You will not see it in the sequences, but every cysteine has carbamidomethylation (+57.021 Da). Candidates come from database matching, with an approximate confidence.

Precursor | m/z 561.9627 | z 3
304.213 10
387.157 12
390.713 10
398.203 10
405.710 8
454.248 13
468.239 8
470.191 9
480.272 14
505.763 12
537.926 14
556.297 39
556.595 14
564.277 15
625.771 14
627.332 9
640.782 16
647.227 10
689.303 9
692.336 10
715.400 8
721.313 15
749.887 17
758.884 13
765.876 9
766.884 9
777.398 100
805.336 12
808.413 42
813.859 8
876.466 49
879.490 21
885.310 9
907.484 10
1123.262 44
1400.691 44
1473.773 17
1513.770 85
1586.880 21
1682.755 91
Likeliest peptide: GLINHCIVK[+86.0368]ETEGK (long shot, 30%); or GLINHCIVKETEGK[+86.0368] (long shot, 10%)
Measured neutral mass: 1682.866 Da
Annotation for the leading candidate: b8^2 454.248; parent-NH3^3 556.297; y11-NH3^2 692.336; y6 777.398; b7 808.413; y7 876.466; a8 879.490; b8 907.484; y11 1400.691; y12 1513.770

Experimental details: Taxon: Mus musculus. Experimental condition: material: kidney. Proteins were digested with trypsin. The measurements were made on timsTOF Pro. Peaks come from MaxQuant's processed lists, in which most multiply charged fragments are given as 1+.